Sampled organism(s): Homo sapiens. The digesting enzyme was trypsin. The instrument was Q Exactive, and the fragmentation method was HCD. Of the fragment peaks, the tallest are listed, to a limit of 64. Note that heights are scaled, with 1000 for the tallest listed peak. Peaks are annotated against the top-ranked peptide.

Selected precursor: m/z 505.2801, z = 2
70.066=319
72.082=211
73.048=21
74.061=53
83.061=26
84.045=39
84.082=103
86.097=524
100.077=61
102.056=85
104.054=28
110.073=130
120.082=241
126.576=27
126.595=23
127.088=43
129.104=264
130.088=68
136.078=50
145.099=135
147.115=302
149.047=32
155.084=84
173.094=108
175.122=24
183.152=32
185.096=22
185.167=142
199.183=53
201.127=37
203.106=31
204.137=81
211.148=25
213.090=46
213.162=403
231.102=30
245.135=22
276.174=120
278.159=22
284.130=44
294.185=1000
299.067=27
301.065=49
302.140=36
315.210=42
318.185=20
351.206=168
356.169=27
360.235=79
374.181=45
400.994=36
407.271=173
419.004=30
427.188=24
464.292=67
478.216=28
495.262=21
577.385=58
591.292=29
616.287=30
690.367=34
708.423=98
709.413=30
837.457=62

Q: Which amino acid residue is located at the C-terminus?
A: Lysine (K).

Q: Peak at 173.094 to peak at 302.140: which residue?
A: The spacing of 129.046 matches glutamate (E), whose residue mass is 129.043.

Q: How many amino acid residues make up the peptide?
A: The peptide has 9 residues.

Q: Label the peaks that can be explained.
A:
147.115 y1 +K
204.137 y2 +G
351.206 y3 +F
464.292 y4 +I
577.385 y5 +L
708.423 y6 +M
837.457 y7 +E
173.094 b2 +AT
302.140 b3 +E
129.104 y1-H2O
130.088 y1-NH3
155.084 b2-H2O
284.130 b3-H2O
145.099 a2
318.185 int(IFG)
356.169 int(EML-H2O)
374.181 int(EML)
74.061 imm. T
84.045 imm. E-H2O
84.082 imm. K-NH3
86.097 imm. L/I
102.056 imm. E
104.054 imm. M
120.082 imm. F

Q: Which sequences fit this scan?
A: {"ATEMLIFGK": "99%"}